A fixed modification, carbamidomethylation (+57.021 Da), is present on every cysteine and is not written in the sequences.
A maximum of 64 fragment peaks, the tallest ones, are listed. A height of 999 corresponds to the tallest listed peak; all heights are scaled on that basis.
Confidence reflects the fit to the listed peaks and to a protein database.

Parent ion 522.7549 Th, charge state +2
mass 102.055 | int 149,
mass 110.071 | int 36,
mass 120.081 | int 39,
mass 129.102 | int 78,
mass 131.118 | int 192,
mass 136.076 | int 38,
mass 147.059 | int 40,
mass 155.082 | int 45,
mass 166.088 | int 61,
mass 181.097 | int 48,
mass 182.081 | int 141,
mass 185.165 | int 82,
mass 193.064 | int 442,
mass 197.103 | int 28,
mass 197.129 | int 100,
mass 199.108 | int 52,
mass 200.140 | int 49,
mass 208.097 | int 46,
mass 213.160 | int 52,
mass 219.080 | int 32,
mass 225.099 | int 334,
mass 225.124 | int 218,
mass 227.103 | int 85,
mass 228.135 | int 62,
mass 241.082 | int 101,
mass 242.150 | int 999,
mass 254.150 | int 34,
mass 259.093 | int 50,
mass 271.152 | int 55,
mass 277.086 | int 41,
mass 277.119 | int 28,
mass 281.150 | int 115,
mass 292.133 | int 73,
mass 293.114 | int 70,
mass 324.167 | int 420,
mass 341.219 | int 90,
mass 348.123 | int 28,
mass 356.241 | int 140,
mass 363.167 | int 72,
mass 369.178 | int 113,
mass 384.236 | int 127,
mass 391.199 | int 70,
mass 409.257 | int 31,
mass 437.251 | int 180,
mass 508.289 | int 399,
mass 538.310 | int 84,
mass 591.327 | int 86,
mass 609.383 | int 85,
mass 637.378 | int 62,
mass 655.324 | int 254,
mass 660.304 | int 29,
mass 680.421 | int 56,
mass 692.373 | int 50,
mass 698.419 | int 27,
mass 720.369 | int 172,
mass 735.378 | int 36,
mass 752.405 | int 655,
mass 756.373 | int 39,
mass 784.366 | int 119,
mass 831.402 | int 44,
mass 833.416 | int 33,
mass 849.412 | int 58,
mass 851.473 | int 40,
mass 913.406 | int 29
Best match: SHVIAM(ox)EEL - very high, 99%
Mods: oxidation on M6 | Share of listed intensity explained: 31% | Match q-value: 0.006 | Protein: Isovaleryl-CoA dehydrogenase, mitochondrial (ivd-1, G5EEH6) | Location: 104-112
Ion assignments:
mass 102.055 | int 149 | ann immonium E,
mass 110.071 | int 36 | ann immonium H,
mass 120.081 | int 39 | ann unassigned,
mass 129.102 | int 78 | ann unassigned,
mass 131.118 | int 192 | ann unassigned,
mass 136.076 | int 38 | ann unassigned,
mass 147.059 | int 40 | ann unassigned,
mass 155.082 | int 45 | ann unassigned,
mass 166.088 | int 61 | ann unassigned,
mass 181.097 | int 48 | ann unassigned,
mass 182.081 | int 141 | ann unassigned,
mass 185.165 | int 82 | ann unassigned,
mass 193.064 | int 442 | ann unassigned,
mass 197.103 | int 28 | ann a2+,
mass 197.129 | int 100 | ann unassigned,
mass 199.108 | int 52 | ann unassigned,
mass 200.140 | int 49 | ann unassigned,
mass 208.097 | int 46 | ann unassigned,
mass 213.160 | int 52 | ann unassigned,
mass 219.080 | int 32 | ann unassigned,
mass 225.099 | int 334 | ann b2+,
mass 225.124 | int 218 | ann unassigned,
mass 227.103 | int 85 | ann unassigned,
mass 228.135 | int 62 | ann unassigned,
mass 241.082 | int 101 | ann unassigned,
mass 242.150 | int 999 | ann unassigned,
mass 254.150 | int 34 | ann unassigned,
mass 259.093 | int 50 | ann unassigned,
mass 271.152 | int 55 | ann unassigned,
mass 277.086 | int 41 | ann unassigned,
mass 277.119 | int 28 | ann unassigned,
mass 281.150 | int 115 | ann unassigned,
mass 292.133 | int 73 | ann unassigned,
mass 293.114 | int 70 | ann unassigned,
mass 324.167 | int 420 | ann b3+,
mass 341.219 | int 90 | ann unassigned,
mass 348.123 | int 28 | ann internal-AM(ox)E,
mass 356.241 | int 140 | ann unassigned,
mass 363.167 | int 72 | ann unassigned,
mass 369.178 | int 113 | ann unassigned,
mass 384.236 | int 127 | ann unassigned,
mass 391.199 | int 70 | ann unassigned,
mass 409.257 | int 31 | ann a4+,
mass 437.251 | int 180 | ann b4+,
mass 508.289 | int 399 | ann b5+,
mass 538.310 | int 84 | ann unassigned,
mass 591.327 | int 86 | ann b6-CH4SO+,
mass 609.383 | int 85 | ann unassigned,
mass 637.378 | int 62 | ann unassigned,
mass 655.324 | int 254 | ann b6+,
mass 660.304 | int 29 | ann unassigned,
mass 680.421 | int 56 | ann unassigned,
mass 692.373 | int 50 | ann unassigned,
mass 698.419 | int 27 | ann unassigned,
mass 720.369 | int 172 | ann b7-CH4SO+,
mass 735.378 | int 36 | ann unassigned,
mass 752.405 | int 655 | ann unassigned,
mass 756.373 | int 39 | ann a7+,
mass 784.366 | int 119 | ann b7+,
mass 831.402 | int 44 | ann unassigned,
mass 833.416 | int 33 | ann unassigned,
mass 849.412 | int 58 | ann b8-CH4SO+,
mass 851.473 | int 40 | ann unassigned,
mass 913.406 | int 29 | ann b8+

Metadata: Source species: Caenorhabditis elegans. The sample: strain: syp-4::ha(ie29); gfp::cosa-1(meIs8); genotype: HA-tagged SYP-4, GFP-tagged COSA-1; material: meiotic nuclei from germline; time: young adult (48 hours after L1); medium: peptone-enriched nematode growth medium with E. coli OP50; treatment: bait: anti-HA antibody (SYP-4::HA); extract: anti-HA immunoprecipitation, in-gel digestion. Protein cleavage by chymotrypsin.